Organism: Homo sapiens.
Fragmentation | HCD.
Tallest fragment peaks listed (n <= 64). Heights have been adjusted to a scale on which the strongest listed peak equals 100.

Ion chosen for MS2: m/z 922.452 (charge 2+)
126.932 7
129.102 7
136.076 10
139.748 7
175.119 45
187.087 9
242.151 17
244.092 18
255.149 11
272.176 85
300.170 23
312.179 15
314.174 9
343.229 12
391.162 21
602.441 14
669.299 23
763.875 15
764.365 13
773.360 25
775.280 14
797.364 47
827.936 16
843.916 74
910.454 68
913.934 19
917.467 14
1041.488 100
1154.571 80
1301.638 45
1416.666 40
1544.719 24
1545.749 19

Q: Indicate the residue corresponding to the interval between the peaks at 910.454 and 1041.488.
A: Observed 131.034, residue mass 131.040, matched to methionine (M).

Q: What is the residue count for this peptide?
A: 14 amino acid residues.

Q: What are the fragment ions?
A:
175.119	y1
312.179	y2
669.299	y5
797.364	y6
910.454	y7
1041.488	y8
1154.571	y9
1301.638	y10
1416.666	y11
1544.719	y12
300.170	b2
272.176	a2
913.934	prec-NH3²⁺
242.151	IQ internal
244.092	QD internal
391.162	QDF internal

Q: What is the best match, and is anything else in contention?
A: WIQDFIMLQNNEHR
Probability correct: 0.99

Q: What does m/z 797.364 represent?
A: Ion: y6. m/z: 797.364. Corresponds to the last 6 residues (QNNEHR), charge 1+.

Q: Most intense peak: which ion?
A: m/z 1041.488 is identified as y8, representing the last 8 residues (MLQNNEHR), charge 1+.

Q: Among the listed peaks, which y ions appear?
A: y1, y2, y5, y6, y7, y8, y9, y10, y11 and y12.